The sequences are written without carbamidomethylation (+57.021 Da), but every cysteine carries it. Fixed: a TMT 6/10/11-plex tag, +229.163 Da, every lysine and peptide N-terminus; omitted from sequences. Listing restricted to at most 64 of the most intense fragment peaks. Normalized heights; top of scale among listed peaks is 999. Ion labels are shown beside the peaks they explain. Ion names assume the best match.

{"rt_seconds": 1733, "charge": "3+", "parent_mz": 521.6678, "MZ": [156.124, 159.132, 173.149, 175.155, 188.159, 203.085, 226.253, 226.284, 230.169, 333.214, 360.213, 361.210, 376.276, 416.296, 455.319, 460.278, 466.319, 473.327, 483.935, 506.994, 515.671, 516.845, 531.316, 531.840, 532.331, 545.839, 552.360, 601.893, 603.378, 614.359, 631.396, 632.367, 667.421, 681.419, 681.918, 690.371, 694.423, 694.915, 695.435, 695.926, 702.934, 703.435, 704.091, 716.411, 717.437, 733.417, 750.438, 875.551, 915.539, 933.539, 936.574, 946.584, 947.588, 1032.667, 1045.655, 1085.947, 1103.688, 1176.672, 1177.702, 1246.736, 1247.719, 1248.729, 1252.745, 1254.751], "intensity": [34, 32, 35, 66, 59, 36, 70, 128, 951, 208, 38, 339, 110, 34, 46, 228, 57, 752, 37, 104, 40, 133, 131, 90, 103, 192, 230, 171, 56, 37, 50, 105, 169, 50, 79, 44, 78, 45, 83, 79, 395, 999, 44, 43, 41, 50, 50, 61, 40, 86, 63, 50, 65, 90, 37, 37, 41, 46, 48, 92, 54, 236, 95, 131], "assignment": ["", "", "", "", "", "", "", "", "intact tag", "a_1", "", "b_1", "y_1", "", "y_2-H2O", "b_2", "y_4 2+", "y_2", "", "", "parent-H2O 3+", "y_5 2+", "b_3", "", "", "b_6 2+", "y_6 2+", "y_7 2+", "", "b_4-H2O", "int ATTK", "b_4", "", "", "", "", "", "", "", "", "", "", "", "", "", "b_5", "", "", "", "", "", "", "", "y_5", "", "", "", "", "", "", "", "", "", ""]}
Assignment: MVATTKPK
Reliability: near certain
Modified residues: only the fixed ones | Chemical formula: C62[13C]12H130N13[15N]3O17S | Calculated monoisotopic mass: 1561.9834 Da | Precursor mass error: -1.2 ppm | Explained intensity: 48% | Backbone bonds with an ion: 7 of 7 | From protein: Nucleolar and coiled-body phosphoprotein 1 (NOLC1, Q14978) | Position in protein: 441-448

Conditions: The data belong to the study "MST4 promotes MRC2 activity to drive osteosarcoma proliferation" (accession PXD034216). Sample organism: Homo sapiens. Sample details: strain: SaOS-2; material: osteosarcoma cells; tmt mix: MST4 overexpression and empty vector control, three replicates each. The digesting enzyme was trypsin. MS instrument: Orbitrap Fusion | fragmentation: HCD.